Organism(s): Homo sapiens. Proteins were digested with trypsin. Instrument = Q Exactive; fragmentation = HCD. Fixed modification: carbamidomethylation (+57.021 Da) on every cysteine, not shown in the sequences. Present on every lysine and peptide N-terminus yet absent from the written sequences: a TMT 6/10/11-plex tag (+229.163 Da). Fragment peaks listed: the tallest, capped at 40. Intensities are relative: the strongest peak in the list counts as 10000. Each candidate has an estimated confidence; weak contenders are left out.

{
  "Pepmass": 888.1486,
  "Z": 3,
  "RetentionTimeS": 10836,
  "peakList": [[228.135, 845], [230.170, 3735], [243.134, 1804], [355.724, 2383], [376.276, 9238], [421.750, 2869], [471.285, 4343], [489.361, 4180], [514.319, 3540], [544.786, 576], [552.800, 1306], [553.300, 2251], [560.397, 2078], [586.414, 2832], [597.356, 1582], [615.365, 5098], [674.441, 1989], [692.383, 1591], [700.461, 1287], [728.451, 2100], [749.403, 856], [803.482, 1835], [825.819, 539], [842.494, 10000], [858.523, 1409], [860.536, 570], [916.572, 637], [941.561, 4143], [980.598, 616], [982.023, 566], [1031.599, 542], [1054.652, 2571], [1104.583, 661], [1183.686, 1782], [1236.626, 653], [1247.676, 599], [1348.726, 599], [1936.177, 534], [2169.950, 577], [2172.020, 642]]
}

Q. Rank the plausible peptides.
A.
  GAGVTLNVLEMTSEDLENALK	very high

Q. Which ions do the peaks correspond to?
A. int(LN) 228.135 | intact tag 230.170 | int(LE) 243.134 | y1 376.276 | y2 489.361 | b4 514.319 | y3 560.397 | b5-H2O 597.356 | b5 615.365 | y4 674.441 | a6 700.461 | b6 728.451 | y5 803.482 | b7 842.494 | y6 916.572 | b8 941.561 | y7 1031.599 | b9 1054.652 | b10 1183.686 | y9 1247.676 | y10 1348.726

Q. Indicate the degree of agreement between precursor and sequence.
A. Error -2.3 ppm vs. calculated m/z 888.1506.

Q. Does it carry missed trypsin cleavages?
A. No missed sites.

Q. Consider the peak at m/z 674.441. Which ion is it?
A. The ion y4 accounts for m/z 674.441: the last 4 residues (NALK), charge 1+.

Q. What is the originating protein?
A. UDP-glucuronosyltransferase 1A7 (UGT1A7, Q9HAW7), residues 405 to 425; number of other genes with the same peptide: 8.